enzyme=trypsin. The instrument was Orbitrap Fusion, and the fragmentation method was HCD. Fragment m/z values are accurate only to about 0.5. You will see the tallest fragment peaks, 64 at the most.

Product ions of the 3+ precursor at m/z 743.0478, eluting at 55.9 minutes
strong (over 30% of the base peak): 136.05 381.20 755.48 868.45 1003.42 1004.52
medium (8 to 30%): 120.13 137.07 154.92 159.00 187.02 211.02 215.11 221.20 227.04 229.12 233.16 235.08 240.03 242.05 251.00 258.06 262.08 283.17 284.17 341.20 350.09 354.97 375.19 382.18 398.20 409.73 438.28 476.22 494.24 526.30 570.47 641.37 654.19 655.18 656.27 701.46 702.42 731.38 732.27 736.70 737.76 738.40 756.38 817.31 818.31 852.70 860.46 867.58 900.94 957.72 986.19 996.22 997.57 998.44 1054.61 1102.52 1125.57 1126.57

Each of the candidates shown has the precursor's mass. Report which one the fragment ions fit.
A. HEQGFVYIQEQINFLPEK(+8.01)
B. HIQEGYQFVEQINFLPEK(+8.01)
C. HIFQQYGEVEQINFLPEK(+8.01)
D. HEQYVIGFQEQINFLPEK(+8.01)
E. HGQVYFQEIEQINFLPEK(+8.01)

Which one? C, HIFQQYGEVEQINFLPEK(+8.01). Series b and y, matched ions: 14 for A, 16 for B, 18 for C, 12 for D and 14 for E.

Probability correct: 99%
Fragment matches: imm. F (120.13); imm. Y (136.05); y2 (284.17); y3 (381.20); y3 iso1 (382.18); b3 (398.20); y4-H2O (476.22); y4 (494.24); b4 (526.30); y5 (641.37); y6-NH3 (738.40); y6 (755.48); y6 iso1 (756.38); b6 (817.31); b6 iso1 (818.31); b14(2+) (867.58); y7 (868.45); b8 (1003.42); b8 iso1 (1004.52); b9 (1102.52); y9 (1125.57); y9 iso1 (1126.57)